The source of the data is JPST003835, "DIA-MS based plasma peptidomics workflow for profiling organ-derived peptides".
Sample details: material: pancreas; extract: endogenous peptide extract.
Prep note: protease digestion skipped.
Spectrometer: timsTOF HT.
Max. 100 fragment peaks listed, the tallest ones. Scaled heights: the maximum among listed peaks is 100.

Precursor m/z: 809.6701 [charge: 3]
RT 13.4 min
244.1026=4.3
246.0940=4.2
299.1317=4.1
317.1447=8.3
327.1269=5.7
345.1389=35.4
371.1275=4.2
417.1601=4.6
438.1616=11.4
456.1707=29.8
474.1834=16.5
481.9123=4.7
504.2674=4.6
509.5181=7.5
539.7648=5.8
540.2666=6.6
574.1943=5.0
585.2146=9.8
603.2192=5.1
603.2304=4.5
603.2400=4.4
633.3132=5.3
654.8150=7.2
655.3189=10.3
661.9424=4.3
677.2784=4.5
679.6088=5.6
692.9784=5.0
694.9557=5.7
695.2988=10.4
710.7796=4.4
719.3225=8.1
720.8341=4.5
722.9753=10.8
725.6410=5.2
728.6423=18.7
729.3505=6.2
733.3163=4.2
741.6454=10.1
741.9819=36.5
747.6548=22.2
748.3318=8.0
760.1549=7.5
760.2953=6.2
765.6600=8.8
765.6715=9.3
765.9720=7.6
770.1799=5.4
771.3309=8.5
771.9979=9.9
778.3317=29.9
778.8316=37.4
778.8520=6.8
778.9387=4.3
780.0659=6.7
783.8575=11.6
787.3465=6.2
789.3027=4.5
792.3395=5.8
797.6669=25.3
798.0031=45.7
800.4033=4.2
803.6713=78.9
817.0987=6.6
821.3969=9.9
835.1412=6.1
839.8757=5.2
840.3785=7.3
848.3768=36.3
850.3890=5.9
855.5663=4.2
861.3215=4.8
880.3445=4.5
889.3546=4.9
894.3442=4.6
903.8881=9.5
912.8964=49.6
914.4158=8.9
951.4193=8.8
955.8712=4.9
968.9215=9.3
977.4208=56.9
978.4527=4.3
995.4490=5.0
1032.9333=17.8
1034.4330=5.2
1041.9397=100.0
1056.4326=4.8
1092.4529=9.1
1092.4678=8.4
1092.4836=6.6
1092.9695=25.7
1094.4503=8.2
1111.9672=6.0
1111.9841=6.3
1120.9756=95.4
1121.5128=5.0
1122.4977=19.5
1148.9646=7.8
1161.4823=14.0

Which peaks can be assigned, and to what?
317.1447: a4 | 327.1269: b4-18 | 345.1389: b4 | 417.1601: internal-GTEE | 456.1707: b5-18 | 474.1834: b5 | 504.2674: y4 | 539.7648: y9(2+) | 540.2666: y9(2+) isotope | 585.2146: b6-18 | 603.2304: b6 | 633.3132: y5 | 654.8150: y11(2+) | 655.3189: y11(2+) isotope | 719.3225: y12(2+) | 728.6423: y18(3+) | 747.6548: y19(3+) | 771.3309: y20(3+) | 783.8575: y13(2+) | 803.6713: precursor-18(3+) | 821.3969: y7 | 839.8757: y14-17(2+) | 840.3785: y14-17(2+) isotope | 848.3768: y14(2+) | 861.3215: b8 | 889.3546: b16-17(2+) | 903.8881: y15-18(2+) | 912.8964: y15(2+) | 968.9215: y16-17(2+) | 977.4208: y16(2+) | 1032.9333: y17-18(2+) | 1041.9397: y17(2+) | 1092.4678: y18(2+) | 1111.9672: y19-18(2+) | 1120.9756: y19(2+)

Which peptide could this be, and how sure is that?
DAGTEEEEEETEKESTEKDEL
Probability correct: 99%